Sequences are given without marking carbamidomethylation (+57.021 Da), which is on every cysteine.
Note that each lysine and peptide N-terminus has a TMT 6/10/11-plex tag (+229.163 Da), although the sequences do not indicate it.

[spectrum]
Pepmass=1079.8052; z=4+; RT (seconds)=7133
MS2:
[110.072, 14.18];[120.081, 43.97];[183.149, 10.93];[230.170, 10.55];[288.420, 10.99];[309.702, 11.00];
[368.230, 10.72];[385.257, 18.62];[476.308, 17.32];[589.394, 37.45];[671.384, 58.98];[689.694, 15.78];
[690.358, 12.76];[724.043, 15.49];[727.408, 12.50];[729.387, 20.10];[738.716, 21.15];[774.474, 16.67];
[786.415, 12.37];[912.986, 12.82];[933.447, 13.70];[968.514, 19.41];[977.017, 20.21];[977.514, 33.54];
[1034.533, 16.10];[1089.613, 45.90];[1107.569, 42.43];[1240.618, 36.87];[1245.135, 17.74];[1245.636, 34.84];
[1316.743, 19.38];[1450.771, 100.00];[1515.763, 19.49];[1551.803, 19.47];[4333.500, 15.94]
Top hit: VFLGQSIDNLHSHFQNFFQVITPLGSQVM[+15.9949]DATNPIR
How sure: fairly confident
Mass error: -3.1 ppm
Intensity explained: 77%
Backbone bonds with an ion: 15 of 35
Taxon: Danio rerio
Precursor neutral mass: 4315.192 Da
Residues whose order the peaks leave open: V1-F2, G4-Q5, S6-D8, N9-L10, S12-F14, F18-Q19, V20-V28, A31-N33, P34-R36
Fragment assignments: {"imm H": 110.072, "imm F": 120.081, "intact tag": 230.170, "y3-NH3": 368.230, "y3": 385.257, "b2": 476.308, "b3": 589.394, "y6": 671.384, "b16^3": 689.694, "b11^2": 727.408, "b17^3": 738.716, "b5": 774.474, "y7": 786.415, "b14^2": 912.986, "y8": 933.447, "y9-CH4SO": 968.514, "b15^2": 977.017, "b15^2 iso1": 977.514, "b8": 1089.613, "b17^2": 1107.569, "b19^2": 1245.135, "b19^2 iso1": 1245.636, "b10": 1316.743, "y14-CH4SO": 1450.771}

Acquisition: Source organism: Danio rerio. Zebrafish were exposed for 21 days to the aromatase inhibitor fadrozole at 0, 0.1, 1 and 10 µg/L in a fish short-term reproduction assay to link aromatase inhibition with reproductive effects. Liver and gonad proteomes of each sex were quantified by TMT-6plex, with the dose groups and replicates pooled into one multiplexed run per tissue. The sample: material: liver; time: 21 days exposure. Proteolytic enzyme: trypsin. Acquired on Q Exactive.